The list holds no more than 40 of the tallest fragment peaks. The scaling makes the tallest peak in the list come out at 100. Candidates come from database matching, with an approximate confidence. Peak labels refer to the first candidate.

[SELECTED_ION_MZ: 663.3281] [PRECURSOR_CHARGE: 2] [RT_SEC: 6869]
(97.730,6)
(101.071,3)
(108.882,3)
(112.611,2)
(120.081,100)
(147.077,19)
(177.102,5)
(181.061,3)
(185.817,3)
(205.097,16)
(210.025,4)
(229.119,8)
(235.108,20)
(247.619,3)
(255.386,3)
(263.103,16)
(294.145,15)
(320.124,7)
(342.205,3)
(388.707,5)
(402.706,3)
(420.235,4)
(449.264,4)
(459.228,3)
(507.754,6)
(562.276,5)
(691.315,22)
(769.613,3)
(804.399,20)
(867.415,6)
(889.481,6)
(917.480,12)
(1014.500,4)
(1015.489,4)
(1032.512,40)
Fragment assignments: a1+ (101.071), immonium F (120.081), y2+ (147.077), int(FG-CO) (177.102), int(FG) (205.097), int(LD) (229.119), int(DF-CO) (235.108), int(DF) (263.103), y3+ (294.145), int(DFG) (320.124), int(LLD) (342.205), b6++ (402.706), a3+ (420.235), b8-H2O++ (507.754), b4+ (562.276), b5+ (691.315), b6+ (804.399), b7+ (917.480), b8-H2O+ (1014.500), b8-NH3+ (1015.489), b8+ (1032.512)
Peptide: QRYNELLDFGA
ID confidence: very high
Alternatives: -
PTMs: none
Molecular formula: C59H88N16O19
Precursor mass error: +0.4 ppm
Protein match: Small ribosomal subunit protein bS18c (CHLRE_09g388282v5, A0A2K3DDW6)
Taxon: Chlamydomonas reinhardtii
Precursor neutral mass: 1324.642 Da
Order not shown by the fragments: Q1-N4, G10-A11

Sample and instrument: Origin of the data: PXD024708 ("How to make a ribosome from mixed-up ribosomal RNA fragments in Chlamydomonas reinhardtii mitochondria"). The biological source of the sample is Chlamydomonas reinhardtii. Enzymatic digestion was performed using trypsin. The instrument used was Q Exactive.